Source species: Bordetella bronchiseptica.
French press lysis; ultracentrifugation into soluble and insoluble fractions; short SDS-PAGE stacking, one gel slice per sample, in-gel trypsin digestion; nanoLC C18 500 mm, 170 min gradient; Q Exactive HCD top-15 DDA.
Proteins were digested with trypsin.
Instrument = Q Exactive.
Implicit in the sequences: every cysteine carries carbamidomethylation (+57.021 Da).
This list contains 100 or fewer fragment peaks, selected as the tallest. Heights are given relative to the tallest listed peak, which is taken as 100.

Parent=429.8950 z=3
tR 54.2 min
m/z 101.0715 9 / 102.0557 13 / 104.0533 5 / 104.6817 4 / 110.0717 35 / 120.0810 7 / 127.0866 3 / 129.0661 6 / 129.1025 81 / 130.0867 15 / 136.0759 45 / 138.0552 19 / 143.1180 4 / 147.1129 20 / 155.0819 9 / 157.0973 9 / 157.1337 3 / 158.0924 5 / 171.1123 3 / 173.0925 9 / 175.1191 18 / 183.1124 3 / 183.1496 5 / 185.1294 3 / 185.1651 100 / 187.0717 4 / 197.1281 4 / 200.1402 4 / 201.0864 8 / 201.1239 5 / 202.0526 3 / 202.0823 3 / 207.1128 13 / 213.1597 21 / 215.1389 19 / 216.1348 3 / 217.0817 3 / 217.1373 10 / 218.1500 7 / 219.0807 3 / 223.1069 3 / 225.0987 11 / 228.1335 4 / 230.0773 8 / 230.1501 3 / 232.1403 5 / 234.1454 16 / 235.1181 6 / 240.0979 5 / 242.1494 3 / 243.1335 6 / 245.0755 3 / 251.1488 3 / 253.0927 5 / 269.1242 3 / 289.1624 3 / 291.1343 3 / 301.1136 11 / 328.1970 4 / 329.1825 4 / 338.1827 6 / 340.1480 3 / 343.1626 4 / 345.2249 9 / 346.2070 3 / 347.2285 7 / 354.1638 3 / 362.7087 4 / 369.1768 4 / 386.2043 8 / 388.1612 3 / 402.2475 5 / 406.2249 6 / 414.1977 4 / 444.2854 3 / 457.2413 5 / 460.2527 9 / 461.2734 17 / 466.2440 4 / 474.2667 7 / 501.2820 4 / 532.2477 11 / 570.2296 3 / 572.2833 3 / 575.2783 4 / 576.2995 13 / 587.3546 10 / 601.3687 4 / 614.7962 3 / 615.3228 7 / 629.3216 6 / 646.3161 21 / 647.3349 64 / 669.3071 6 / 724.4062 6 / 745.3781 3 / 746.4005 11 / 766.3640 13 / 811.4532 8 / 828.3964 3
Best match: IEAYSHLQQAK 0.99
Modified residues: none | Calculated mass: 1286.6619 Da | Explained intensity: 33% | Taxon: Bordetella bronchiseptica | Neutral mass: 1286.663 Da | Stretches of unproven order: I1-E2, A3-Y4
What each peak is:
* 101.0715 = imm(Q)
* 102.0557 = imm(E)
* 110.0717 = imm(H)
* 129.1025 = y1-H2O
* 130.0867 = y1-NH3
* 136.0759 = imm(Y)
* 147.1129 = y1
* 200.1402 = y2-H2O
* 201.1239 = y2-NH3
* 215.1389 = a2
* 218.1500 = y2
* 243.1335 = b2
* 328.1970 = y3-H2O
* 329.1825 = y3-NH3
* 338.1827 = SHL internal
* 346.2070 = y3
* 362.7087 = y6²⁺
* 388.1612 = YSH internal
* 406.2249 = y7²⁺
* 457.2413 = y4-NH3
* 466.2440 = SHLQ internal
* 474.2667 = y4
* 587.3546 = y5
* 724.4062 = y6